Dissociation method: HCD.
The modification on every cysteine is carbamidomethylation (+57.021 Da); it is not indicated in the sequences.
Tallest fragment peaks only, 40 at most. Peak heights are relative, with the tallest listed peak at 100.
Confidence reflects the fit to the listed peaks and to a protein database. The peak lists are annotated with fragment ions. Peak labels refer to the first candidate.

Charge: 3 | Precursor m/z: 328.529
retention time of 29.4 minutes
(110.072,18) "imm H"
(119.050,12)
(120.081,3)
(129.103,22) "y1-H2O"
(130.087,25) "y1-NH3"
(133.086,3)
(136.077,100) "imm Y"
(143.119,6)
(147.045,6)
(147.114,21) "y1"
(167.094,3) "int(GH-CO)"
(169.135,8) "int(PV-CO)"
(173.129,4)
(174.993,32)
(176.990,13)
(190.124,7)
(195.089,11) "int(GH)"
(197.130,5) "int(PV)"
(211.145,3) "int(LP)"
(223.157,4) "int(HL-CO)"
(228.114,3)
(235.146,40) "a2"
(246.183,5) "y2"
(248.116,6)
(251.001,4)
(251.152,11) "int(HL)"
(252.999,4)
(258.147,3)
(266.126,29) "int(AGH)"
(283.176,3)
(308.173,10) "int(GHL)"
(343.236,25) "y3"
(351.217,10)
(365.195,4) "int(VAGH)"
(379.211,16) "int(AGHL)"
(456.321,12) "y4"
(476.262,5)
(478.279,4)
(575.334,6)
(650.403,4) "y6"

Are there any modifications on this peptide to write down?
No, there is none to report.

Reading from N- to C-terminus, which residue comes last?
That is lysine (K).

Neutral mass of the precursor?
It is 982.565 Da, since (m/z − 1.00728) × 3 gives that value.

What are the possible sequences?
1) YVAGHLPVK, high

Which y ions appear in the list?
y1, y2, y3, y4 and y6.